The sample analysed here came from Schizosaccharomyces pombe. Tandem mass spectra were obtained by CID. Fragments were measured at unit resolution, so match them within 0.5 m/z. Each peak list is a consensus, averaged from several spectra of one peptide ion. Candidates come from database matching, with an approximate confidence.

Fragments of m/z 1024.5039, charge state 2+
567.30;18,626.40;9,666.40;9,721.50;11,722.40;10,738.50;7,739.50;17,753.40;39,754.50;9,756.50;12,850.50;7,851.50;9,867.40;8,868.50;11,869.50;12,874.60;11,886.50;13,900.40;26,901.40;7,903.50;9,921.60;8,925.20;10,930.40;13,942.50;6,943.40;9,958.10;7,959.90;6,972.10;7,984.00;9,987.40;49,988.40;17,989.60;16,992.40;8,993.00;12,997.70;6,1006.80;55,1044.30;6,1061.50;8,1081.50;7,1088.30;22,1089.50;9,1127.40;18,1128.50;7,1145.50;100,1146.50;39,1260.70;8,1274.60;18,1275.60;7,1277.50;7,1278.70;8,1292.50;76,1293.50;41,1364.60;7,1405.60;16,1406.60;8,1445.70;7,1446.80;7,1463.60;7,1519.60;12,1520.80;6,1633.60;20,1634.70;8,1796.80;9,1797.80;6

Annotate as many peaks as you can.
y11 1145.50, y12 1292.50, y9 987.40, y12 isotope 1293.50, y7 753.40, y11 isotope 1146.50, y8 900.40, y10 1088.30, y15 1633.60, y12-H2O 1274.60, y5 567.30, y11-H2O 1127.40, y9 isotope 988.40, b7-NH3 739.50, y13 1405.60, b8-NH3 886.50, y17++ 930.40, b7 756.50, y14 1519.60, y6 666.40, y10 isotope 1089.50, b8 903.50, b6-NH3 626.40, b9-NH3 943.40, b17-H2O 1796.80, y7 isotope 754.50, b12-NH3 1278.70, y13 isotope 1406.60, y17-H2O++ 921.60, b10 1061.50, y15 isotope 1634.70, b13-H2O 1364.60, b7-H2O 738.50, y8 isotope 901.40, b12-H2O 1277.50, y18-H2O++ 972.10, b14-H2O 1463.60, b10-NH3 1044.30, b9-H2O 942.50

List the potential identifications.
STLLNNLFGTSFSVM(ox)DASK 99%